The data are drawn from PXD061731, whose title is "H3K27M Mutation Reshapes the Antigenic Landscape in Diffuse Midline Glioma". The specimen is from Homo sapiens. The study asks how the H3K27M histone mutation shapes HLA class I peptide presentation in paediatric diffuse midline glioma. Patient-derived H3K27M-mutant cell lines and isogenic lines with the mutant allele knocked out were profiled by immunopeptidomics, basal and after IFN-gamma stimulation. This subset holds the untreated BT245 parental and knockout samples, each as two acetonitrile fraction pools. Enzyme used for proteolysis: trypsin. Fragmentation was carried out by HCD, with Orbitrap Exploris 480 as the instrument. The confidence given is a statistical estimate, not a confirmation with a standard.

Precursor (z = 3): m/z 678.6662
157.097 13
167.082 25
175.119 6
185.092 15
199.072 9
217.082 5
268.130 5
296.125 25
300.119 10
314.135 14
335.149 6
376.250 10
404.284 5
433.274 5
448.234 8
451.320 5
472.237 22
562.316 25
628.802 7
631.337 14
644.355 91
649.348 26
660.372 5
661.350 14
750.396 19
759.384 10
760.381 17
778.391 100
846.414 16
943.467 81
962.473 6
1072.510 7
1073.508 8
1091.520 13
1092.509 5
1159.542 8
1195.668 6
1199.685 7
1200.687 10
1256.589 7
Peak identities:
  175.119 y1
  335.149 y2
  448.234 y3
  644.355 y5
  759.384 y6
  846.414 y7
  943.467 y8
  472.237 y8++
  1072.510 y9
  1159.542 y10
  1256.589 y11
  628.802 y11++
  376.250 b1
  433.274 b2
  562.316 b3
  649.348 b4
  778.391 b5
  962.473 b7
  1091.520 b8
  631.337 b4-H2O
  760.381 b5-H2O
  1073.508 b8-H2O
  750.396 a5
  157.097 int(PS-CO)
  167.082 int(PS-H2O)
  185.092 int(PS)
  199.072 int(ES-H2O)
  217.082 int(ES)
  296.125 int(SEP-H2O)
  300.119 int(PSD)
  314.135 int(SEP)
  1092.509 b8 isotope
Interpretation: (+304.21)-AGESEPSEPSDPVLC(+57.02)R (confidence 99%)
Elemental formula: C78[13C]7H137N21[15N]2O32S | Precursor mass error: +3.5 ppm | Explained intensity: 92% | Bonds covered: 14 of 15 | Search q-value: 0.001 | Species: Homo sapiens